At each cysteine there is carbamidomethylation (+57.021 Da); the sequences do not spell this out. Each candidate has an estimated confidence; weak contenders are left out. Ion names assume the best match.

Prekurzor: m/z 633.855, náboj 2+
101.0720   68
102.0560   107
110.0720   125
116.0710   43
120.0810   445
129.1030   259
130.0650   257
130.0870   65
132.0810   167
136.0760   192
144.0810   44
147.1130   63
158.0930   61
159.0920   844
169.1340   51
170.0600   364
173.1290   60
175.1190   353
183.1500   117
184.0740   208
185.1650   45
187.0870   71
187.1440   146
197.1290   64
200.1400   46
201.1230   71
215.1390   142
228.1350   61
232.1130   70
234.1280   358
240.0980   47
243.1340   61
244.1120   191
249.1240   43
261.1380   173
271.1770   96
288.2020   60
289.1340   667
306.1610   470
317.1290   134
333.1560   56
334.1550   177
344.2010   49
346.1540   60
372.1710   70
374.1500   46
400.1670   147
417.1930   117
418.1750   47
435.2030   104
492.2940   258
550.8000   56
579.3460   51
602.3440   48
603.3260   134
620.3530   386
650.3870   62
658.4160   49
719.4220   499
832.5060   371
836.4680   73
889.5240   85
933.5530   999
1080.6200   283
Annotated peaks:
Q immonium: 101.0720
F immonium: 120.0810
y1-NH3: 158.0930
W immonium: 159.0920
y1: 175.1190
internal-TL-CO: 187.1440
internal-TL-H2O: 197.1290
internal-VQ-CO: 200.1400
internal-TL: 215.1390
internal-VQ: 228.1350
internal-FT: 249.1240
y2-NH3: 271.1770
y2: 288.2020
a2: 306.1610
internal-QGF: 333.1560
b2: 334.1550
b3-H2O: 417.1930
b3: 435.2030
y4: 492.2940
y5-NH3: 603.3260
y5: 620.3530
y6: 719.4220
y7: 832.5060
y8: 933.5530
y9: 1080.6200
Sequence: WFTLVQGFLR (firm, 99%)
PTMs: none | Formula: C63H91N15O13 | Calculated mass: 1265.6921 Da | Share of listed intensity explained: 56% | Cleavages seen: 8 of 9 | Species: Neurospora crassa | Precursor neutral mass: 1265.695 Da | Stretches of unproven order: G7-F8

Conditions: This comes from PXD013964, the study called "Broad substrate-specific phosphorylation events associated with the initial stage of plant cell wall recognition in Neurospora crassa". Organism: Neurospora crassa. Recorded for this sample: strain: FGSC 2489; genotype: wild type; medium: Vogel's salts, pre-grown on 2% sucrose; treatment: D-galacturonic acid + L-rhamnose; dose: 1 mM each; time: 2 minute. Proteolysis was carried out with trypsin. Spectrometer: Q Exactive.